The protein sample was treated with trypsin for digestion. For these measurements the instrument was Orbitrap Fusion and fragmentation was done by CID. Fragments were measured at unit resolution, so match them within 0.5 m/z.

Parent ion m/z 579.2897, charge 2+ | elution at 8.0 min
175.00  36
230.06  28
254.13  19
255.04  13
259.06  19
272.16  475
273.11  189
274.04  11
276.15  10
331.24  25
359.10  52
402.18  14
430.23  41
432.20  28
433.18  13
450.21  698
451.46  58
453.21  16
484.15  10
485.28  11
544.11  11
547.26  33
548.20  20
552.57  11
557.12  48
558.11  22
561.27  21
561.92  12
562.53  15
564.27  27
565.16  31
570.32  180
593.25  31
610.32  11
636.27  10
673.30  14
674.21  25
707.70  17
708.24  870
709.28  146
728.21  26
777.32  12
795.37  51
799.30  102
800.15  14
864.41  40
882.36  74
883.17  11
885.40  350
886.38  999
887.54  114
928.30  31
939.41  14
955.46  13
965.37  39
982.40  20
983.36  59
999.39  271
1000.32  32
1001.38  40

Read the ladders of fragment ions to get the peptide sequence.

Given a precursor m/z of 579.2897 and a charge of 2+, the neutral mass equals 1156.565 Da.

y ladder, read from the C-terminal end, beginning with water plus a proton (19.018):
y1 175.00: +155.98 = R
y 450.21: +275.21 = a mass that would fit C(+57.02) + D, or F + Q, or M(+15.99) + Q
y 728.21: +278.00 = a mass that would fit D + Y, or F + M, or M + M(+15.99)
y 799.30: +71.09 = A
MH+ - last y ion: 358.27 = E with the terminal +229.16

From a start of one proton (1.007), the b ions read from the N-terminal end:
b1 359.10: +358.09 = E with the terminal +229.16
b2 430.23: +71.13 = A
b3 593.25: +163.02 = Y
b4 708.24: +114.99 = D
b5 795.37: +87.13 = S
b6 882.36: +86.99 = S
b7 983.36: +101.00 = T
Delta (MH+ - H2O - last b): 156.20 = R

[TMT6plex]-EAYDSSTR is the matched peptide, and its calculated mass is 1156.556 Da.

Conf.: very high, 99%
Fragment assignments:
175.00 → y1
331.24 → a1
359.10 → b1
430.23 → b2
432.20 → y4-H2O
450.21 → y4
547.26 → y5-H2O
570.32 → precursor-H2O 2+
593.25 → b3
708.24 → b4
709.28 → b4 M+1
728.21 → y6
795.37 → b5
799.30 → y7
800.15 → y7 M+1
864.41 → b6-H2O
882.36 → b6
883.17 → b6 M+1
965.37 → b7-H2O
983.36 → b7